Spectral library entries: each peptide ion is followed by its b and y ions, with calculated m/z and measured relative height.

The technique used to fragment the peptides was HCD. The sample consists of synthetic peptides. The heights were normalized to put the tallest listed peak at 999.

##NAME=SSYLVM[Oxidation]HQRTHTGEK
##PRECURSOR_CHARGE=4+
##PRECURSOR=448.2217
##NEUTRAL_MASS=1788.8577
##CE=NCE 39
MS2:
147.113  999 y1+
547.279  879 y9++
434.225  734 y4+
333.177  636 y3+
175.071  555 b2+
620.796  438 y10++
956.491  380 y8+
670.330  360 y11++
571.283  332 y5+
478.749  292 y8++
828.432  269 y7+
1093.550  229 y9+
276.155  193 y2+
672.331  174 y6+
451.219  145 b4+
726.872  140 y12++
447.223  129 y11+++
484.917  98 y12+++
365.188  92 y9+++
414.200  72 y10+++
414.720  65 y7++
550.287  65 b5+
338.135  64 b3+
539.272  60 y13+++
167.092  51 y3++

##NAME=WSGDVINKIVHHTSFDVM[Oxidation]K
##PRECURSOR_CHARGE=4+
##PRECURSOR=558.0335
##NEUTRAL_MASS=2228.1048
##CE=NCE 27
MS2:
681.682  999 y18+++
652.672  518 y17+++
490.729  216 y8++
695.007  188 b18+++
559.258  164 y9++
665.335  140 y11++
147.113  130 y1+
786.404  120 y13++
274.119  118 b2+
595.322  110 y15+++
393.217  107 y3+
843.392  100 y7+
742.344  88 y6+
729.382  67 y12++
608.793  66 y10++
524.605  53 y13+++
633.665  52 y16+++
787.907  49 b14++
508.244  42 y4+
328.160  31 y5++

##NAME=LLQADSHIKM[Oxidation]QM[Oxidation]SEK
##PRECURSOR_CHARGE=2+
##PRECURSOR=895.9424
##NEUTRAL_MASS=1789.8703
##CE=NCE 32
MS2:
765.389  999 b7+
878.473  804 b8+
355.234  764 b3+
227.175  510 b2+
363.187  394 y3+
625.797  372 y10++
913.412  359 y7+
1026.496  307 y8+
839.400  287 y14++
147.113  243 y1+
638.281  225 y5+
1250.587  217 y10+
541.298  202 b5+

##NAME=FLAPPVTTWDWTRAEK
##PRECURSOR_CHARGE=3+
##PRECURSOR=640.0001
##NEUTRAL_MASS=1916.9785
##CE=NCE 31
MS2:
793.902  999 y13++
261.160  492 b2+
745.375  351 y12++
829.420  257 y14++
1489.743  131 y12+
790.421  113 y6+
1293.622  104 y10+
332.197  94 b3+
905.448  68 y7+
1091.527  66 y8+
647.315  65 y10++
1192.575  61 y9+
147.113  56 y1+
696.849  41 y11++
604.341  39 y5+
1392.691  28 y11+
395.714  21 y6++
503.294  18 y4+
347.193  15 y3+
546.267  14 y8++
596.791  12 y9++
885.962  10 y15++
276.155  10 y2+
886.444  7 b15++